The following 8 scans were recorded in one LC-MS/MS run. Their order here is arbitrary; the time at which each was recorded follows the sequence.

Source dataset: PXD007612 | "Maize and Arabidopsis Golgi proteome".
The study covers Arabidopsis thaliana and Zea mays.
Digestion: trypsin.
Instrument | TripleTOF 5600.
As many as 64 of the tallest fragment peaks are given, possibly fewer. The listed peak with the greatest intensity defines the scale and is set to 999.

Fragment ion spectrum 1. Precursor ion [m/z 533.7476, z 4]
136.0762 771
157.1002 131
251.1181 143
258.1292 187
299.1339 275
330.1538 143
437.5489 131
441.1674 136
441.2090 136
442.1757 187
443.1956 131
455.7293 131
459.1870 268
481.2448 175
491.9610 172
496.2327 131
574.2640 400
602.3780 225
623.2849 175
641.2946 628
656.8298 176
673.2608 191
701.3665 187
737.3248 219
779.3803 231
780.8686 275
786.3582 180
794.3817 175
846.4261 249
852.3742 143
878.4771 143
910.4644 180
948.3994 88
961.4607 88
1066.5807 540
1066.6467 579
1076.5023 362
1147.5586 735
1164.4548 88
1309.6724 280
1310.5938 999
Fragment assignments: 136.0762 (Y immonium), 330.1538 (b3), 437.5489 (y11^3+), 441.1674 (b4-H2O), 442.1757 (b4-NH3), 459.1870 (b4), 481.2448 (y8^2+), 574.2640 (y10^2+), 602.3780 (y5), 641.2946 (b6-H2O), 737.3248 (y12^2+), 780.8686 (y13^2+), 846.4261 (y7), 961.4607 (y8), 1076.5023 (y9), 1147.5586 (y10), 1310.5938 (y11)
Likeliest peptide: QNSEISYYADDEDGNRKK
Match confidence: 99%
Retention time: 21.1 min

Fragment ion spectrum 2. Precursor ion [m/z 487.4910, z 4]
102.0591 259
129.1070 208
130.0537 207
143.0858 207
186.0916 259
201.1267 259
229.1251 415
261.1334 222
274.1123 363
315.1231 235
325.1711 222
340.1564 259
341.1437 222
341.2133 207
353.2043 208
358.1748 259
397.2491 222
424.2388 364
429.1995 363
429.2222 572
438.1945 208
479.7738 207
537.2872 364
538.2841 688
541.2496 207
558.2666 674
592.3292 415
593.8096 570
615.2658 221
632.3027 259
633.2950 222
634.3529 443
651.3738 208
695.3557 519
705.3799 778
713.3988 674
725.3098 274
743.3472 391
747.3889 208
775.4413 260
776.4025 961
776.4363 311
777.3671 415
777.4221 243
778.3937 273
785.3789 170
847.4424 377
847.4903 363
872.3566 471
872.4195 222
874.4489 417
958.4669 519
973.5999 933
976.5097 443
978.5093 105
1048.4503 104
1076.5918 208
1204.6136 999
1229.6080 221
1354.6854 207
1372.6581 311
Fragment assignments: 143.0858 (int(AA)), 186.0916 (int(NA)), 340.1564 (b3-H2O), 341.1437 (b3-NH3), 353.2043 (y6^2+), 358.1748 (b3), 424.2388 (y8^2+), 429.1995 (b4), 538.2841 (y10^2+), 541.2496 (b5-NH3), 558.2666 (b5), 593.8096 (y11-H2O^2+), 615.2658 (b6), 634.3529 (y5), 695.3557 (y13^2+), 705.3799 (y6), 725.3098 (b7-H2O), 743.3472 (b7), 776.4025 (y7), 777.3671 (b15-H2O^2+), 847.4424 (y8), 872.3566 (b8), 958.4669 (y9-H2O), 976.5097 (y9), 1204.6136 (y11), 1372.6581 (y13-NH3)
Likeliest peptide: KDNAEGQEVEAAAEETKK
Match confidence: 99%
Retention time: 20.4 min

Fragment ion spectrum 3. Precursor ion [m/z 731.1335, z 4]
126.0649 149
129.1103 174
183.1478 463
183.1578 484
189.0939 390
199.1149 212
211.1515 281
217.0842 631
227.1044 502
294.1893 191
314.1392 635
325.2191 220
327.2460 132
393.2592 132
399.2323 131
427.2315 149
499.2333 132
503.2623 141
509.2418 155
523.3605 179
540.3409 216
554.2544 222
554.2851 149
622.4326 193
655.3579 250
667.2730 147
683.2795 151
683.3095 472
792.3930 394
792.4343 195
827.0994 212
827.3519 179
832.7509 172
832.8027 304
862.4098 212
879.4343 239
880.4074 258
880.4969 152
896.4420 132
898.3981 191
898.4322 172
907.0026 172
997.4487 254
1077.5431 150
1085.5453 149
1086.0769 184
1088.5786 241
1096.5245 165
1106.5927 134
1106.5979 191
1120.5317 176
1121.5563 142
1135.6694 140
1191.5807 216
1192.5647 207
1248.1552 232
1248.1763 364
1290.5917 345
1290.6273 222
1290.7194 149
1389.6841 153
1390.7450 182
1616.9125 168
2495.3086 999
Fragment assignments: 189.0939 (a2), 217.0842 (b2), 294.1893 (y2), 314.1392 (b3), 325.2191 (int(PVK)), 327.2460 (int(VKV)), 393.2592 (y3), 427.2315 (b4), 499.2333 (int(VHDF)), 503.2623 (y8^2+), 509.2418 (int(DFVF)), 523.3605 (int(PVKVV)), 554.2544 (int(PEVNN)), 622.4326 (int(PVKVVV)), 655.3579 (y5), 683.3095 (int(PEVNNE)), 792.3930 (y6), 907.0026 (y16^2+), 1085.5453 (y19^2+), 1120.5317 (y9), 1191.5807 (y10), 1192.5647 (y10 13C), 1248.1552 (y22^2+), 1290.6273 (y11), 1389.6841 (y12), 1616.9125 (y14), 2495.3086 (y22)
Likeliest peptide: SEPIPEVNNEPVKVVVADNVHDFVFK
Match confidence: 99%
Retention time: 47.2 min

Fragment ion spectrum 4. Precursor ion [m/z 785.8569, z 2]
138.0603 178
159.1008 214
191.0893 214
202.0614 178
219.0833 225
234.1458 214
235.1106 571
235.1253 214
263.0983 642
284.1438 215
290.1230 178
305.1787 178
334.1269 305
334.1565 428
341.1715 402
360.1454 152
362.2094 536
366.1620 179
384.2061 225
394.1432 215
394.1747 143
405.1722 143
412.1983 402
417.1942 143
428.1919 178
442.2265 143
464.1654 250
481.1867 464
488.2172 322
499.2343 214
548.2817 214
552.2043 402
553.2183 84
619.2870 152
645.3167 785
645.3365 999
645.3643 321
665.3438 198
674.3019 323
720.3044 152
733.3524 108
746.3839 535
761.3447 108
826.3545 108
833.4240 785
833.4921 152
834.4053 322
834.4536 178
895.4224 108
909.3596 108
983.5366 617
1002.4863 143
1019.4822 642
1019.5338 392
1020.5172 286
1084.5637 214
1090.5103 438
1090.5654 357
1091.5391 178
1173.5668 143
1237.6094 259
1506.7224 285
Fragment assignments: 219.0833 (int(AM[+15.9949])), 234.1458 (y2), 235.1106 (a2), 263.0983 (b2), 284.1438 (int(PW)), 305.1787 (y3), 334.1269 (b3), 362.2094 (y4), 412.1983 (int(PWGA)), 481.1867 (b4), 488.2172 (b5-CH4SO), 499.2343 (int(PWGAS)), 548.2817 (y5), 552.2043 (b5), 619.2870 (y11^2+), 645.3365 (y6), 674.3019 (b6-CH4SO), 720.3044 (b6-H2O), 746.3839 (y7), 833.4240 (y8), 1002.4863 (y9-NH3), 1019.4822 (y9), 1090.5103 (y10), 1173.5668 (y11-CH4SO), 1237.6094 (y11)
Likeliest peptide: DFAM[+15.9949]AWSTPWGASK
Match confidence: 99%
Retention time: 45.6 min

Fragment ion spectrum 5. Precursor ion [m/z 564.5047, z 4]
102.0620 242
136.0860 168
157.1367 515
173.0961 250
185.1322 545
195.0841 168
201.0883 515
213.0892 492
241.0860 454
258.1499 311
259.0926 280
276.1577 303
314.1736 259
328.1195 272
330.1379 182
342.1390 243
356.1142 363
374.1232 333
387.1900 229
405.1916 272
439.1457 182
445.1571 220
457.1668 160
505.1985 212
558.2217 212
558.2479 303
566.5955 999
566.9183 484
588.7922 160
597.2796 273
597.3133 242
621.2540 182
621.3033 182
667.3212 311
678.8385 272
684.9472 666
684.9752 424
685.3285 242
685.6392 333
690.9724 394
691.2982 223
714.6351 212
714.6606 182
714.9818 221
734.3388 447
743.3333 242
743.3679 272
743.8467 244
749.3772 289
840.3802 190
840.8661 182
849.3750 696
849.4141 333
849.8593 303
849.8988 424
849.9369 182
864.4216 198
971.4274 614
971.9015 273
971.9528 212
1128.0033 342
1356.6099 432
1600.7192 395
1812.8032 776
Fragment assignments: 157.1367 (a2), 173.0961 (int(AE-CO)), 185.1322 (b2), 201.0883 (int(AE)), 213.0892 (int(DP)), 241.0860 (int(EE-H2O)), 258.1499 (y2-H2O), 259.0926 (int(EE)), 276.1577 (y2), 314.1736 (b3), 328.1195 (int(DPD)), 330.1379 (int(AEE)), 342.1390 (int(EDP)), 356.1142 (int(EED-H2O)), 374.1232 (int(EED)), 387.1900 (y3-H2O), 405.1916 (y3), 445.1571 (int(AEED)), 457.1668 (int(EDPD)), 505.1985 (int(PDEY)), 558.2479 (b5), 566.5955 (y14^3+), 588.7922 (y10-NH3^2+), 597.2796 (y10^2+), 621.2540 (y5), 678.8385 (y11^2+), 690.9724 (y17^3+), 691.2982 (y17^3+ 13C), 714.6351 (y18^3+), 714.9818 (y18^3+ 13C), 734.3388 (y12-H2O^2+), 743.3333 (y12^2+), 743.8467 (y12^2+ 13C), 749.3772 (y6), 840.3802 (y14-H2O^2+), 840.8661 (y14-NH3^2+), 849.3750 (y14^2+), 864.4216 (y7), 971.4274 (y16^2+), 1128.0033 (p^2+), 1356.6099 (y11), 1600.7192 (y13), 1812.8032 (y15)
Likeliest peptide: LAEEDPDEYSNKDKTDEEK
Match confidence: 99%
Retention time: 17.9 min

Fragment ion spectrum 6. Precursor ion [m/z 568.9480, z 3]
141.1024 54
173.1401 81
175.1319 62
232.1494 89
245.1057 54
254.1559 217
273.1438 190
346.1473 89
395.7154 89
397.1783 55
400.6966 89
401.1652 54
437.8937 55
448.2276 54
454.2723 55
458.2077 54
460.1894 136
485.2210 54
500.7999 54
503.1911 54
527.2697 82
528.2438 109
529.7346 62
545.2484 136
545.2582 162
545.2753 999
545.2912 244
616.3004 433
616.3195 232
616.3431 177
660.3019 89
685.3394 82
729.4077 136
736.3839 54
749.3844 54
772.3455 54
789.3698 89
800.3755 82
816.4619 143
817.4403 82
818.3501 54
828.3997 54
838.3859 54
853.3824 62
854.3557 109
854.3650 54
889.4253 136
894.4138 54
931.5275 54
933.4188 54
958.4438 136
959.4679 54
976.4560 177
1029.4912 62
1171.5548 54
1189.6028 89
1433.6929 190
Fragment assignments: 232.1494 (y2), 254.1559 (b3-H2O), 273.1438 (y5^2+), 346.1473 (int(PM[+15.9949]T)), 448.2276 (y4), 460.1894 (int(PM[+15.9949]TN)), 527.2697 (y5-H2O), 528.2438 (y5-NH3), 545.2753 (y5), 616.3004 (y6), 660.3019 (y13-NH3^2+), 729.4077 (y7), 889.4253 (b9), 958.4438 (b10-H2O), 976.4560 (b10), 1189.6028 (y12), 1433.6929 (y14)
Likeliest peptide: GTIPM[+15.9949]TNGTSIAPSEGR
Match confidence: 99%
Retention time: 25.9 min

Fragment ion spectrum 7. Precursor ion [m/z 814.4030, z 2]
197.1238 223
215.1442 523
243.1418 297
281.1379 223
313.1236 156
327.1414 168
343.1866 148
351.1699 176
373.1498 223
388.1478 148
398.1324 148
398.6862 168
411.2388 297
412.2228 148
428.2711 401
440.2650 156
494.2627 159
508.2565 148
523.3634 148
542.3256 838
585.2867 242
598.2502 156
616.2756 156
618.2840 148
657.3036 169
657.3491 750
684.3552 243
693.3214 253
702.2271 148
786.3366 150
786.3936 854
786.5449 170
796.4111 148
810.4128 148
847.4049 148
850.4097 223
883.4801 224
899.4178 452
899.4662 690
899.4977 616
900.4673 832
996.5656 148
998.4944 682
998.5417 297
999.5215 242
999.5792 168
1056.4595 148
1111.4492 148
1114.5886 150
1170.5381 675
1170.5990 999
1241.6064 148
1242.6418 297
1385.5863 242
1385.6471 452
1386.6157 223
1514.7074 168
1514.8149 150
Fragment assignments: 215.1442 (a2), 243.1418 (b2), 327.1414 (int(DNP)), 411.2388 (y4-NH3), 428.2711 (y4), 542.3256 (y5), 657.3491 (y6), 684.3552 (y14-H2O^2+), 693.3214 (y14^2+), 786.3936 (y7), 899.4662 (y8), 998.5417 (y9), 1170.5990 (y11), 1241.6064 (y12), 1385.6471 (y14), 1514.7074 (y15)
Likeliest peptide: IEGSAGDVLEDNPVGR
Match confidence: 99%
Retention time: 33.4 min

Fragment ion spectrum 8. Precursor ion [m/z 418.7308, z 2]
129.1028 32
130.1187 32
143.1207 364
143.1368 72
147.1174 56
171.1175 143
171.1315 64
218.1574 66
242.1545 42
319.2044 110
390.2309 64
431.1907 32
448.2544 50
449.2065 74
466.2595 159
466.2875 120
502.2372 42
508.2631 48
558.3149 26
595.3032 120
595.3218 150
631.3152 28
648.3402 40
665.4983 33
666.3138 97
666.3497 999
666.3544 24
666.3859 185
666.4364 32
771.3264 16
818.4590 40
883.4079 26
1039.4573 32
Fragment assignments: 129.1028 (y1-H2O), 143.1207 (a2), 147.1174 (y1), 171.1175 (b2), 218.1574 (y2), 242.1545 (b3), 319.2044 (y3), 390.2309 (y7^2+), 448.2544 (y4-H2O), 449.2065 (int(AEFT)), 466.2595 (y4), 595.3032 (y5), 648.3402 (y6-H2O), 666.3497 (y6)
Likeliest peptide: GLAEFTAK
Match confidence: 99%
Retention time: 25.9 min